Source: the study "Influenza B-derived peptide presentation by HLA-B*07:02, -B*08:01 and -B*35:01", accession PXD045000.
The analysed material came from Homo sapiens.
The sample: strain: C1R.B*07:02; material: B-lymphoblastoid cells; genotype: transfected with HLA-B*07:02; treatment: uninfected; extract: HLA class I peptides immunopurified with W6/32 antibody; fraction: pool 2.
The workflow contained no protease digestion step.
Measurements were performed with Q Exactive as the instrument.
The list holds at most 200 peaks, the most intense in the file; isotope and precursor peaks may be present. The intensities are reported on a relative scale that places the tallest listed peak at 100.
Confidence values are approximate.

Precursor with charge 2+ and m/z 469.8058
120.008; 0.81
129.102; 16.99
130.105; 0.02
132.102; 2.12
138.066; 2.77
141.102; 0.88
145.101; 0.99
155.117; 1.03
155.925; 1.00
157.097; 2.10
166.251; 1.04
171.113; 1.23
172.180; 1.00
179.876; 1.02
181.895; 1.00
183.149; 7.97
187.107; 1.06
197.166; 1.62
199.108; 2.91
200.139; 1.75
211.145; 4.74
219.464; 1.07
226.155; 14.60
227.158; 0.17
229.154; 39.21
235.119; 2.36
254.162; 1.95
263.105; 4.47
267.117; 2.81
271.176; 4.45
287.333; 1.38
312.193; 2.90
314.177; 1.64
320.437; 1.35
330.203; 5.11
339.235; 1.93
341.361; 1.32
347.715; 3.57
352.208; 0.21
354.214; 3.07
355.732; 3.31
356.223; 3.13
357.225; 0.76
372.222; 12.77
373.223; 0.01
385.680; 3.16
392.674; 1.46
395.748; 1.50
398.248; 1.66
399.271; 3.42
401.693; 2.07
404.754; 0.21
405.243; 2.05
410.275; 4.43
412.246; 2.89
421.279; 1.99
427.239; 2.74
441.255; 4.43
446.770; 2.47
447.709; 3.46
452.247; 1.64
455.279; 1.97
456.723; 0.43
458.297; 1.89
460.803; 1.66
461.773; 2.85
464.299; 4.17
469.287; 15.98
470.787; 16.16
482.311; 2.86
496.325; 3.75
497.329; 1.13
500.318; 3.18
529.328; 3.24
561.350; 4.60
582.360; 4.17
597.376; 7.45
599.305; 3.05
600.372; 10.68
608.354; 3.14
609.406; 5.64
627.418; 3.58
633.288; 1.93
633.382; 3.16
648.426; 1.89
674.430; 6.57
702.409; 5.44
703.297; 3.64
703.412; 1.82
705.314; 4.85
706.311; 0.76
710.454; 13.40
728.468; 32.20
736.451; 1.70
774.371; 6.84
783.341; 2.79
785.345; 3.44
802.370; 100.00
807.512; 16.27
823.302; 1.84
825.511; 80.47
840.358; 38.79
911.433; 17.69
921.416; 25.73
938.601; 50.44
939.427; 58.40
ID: LPKAAKTPL, 99%
Theoretical neutral mass: 937.5961 Da
Mass error: +1.1 ppm
Intensity explained: 42%
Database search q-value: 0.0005
Species: Homo sapiens
Order taken from the database: none
Annotated peaks: 132.102 = y1 +L, 229.154 = y2 +P, 330.203 = y3 +T, 458.297 = y4 +K, 529.328 = y5 +A, 600.372 = y6 +A, 728.468 = y7 +K, 825.511 = y8 +P, 211.145 = b2 +LP, 339.235 = b3 +K, 410.275 = b4 +A, 609.406 = b6 +AK, 710.454 = b7 +T, 355.732 = b7^2+, 807.512 = b8 +P, 312.193 = y3-H2O, 582.360 = y6-H2O, 356.223 = y7-NH3^2+, 404.754 = y8-NH3^2+, 395.748 = b8-NH3^2+, 183.149 = a2, 460.803 = p-H2O^2+, 938.601 = p, 271.176 = int. KAA, 372.222 = int. AAKT, 399.271 = int. KAAK, 496.325 = int. PKAAK, 597.376 = int. PKAAKT, 373.223 = int. AAKT isotope, 497.329 = int. PKAAK isotope